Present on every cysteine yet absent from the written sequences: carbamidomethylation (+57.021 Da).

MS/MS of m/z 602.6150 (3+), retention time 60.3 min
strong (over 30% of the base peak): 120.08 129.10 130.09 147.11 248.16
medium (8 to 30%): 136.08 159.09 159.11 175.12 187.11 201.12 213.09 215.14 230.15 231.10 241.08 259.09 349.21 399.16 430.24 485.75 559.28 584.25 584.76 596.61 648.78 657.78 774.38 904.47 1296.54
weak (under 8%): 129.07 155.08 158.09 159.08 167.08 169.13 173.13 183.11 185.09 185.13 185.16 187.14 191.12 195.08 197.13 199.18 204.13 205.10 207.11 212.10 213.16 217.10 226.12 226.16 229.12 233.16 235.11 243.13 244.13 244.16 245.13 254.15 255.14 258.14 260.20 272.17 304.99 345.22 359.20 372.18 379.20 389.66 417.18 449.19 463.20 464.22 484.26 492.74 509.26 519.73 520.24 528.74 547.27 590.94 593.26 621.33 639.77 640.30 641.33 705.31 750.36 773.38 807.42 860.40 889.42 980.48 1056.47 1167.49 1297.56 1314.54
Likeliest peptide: EEEHDRFLEEIMTK
Conf.: 0.99
Calculated mass: 1804.8302 Da
Error: -3.9 ppm
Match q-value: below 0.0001
Neutral mass: 1804.823 Da
Order not shown by the fragments: E3-H4, D5-L8
Annotation: 120.08 F immonium; 129.10 y1-H2O; 130.09 y1-NH3; 147.11 y1; 215.14 internal-LE-CO; 230.15 y2-H2O; 231.10 a2; 241.08 b2-H2O; 243.13 internal-LE; 245.13 internal-IM; 248.16 y2; 259.09 b2; 372.18 internal-LEE; 379.20 y3; 389.66 b6-H2O^2; 463.20 b7-H2O^2; 519.73 b8-H2O^2; 528.74 b8^2; 584.25 b9-H2O^2; 584.76 b9-NH3^2; 593.26 b9^2; 596.61 parent-H2O^3; 621.33 y5; 641.33 y10^2; 648.78 b10-H2O^2; 657.78 b10^2; 705.31 b11-H2O^2; 750.36 y6; 774.38 y12^2; 1056.47 b8; 1167.49 b9-H2O; 1296.54 b10-H2O; 1314.54 b10

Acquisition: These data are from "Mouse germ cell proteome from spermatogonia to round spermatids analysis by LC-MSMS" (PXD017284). This sample is of Mus musculus origin. The sample: material: male germ cells; fraction: fraction 1. Digest: trypsin. Spectra were acquired by HCD fragmentation; the instrument was Q Exactive HF.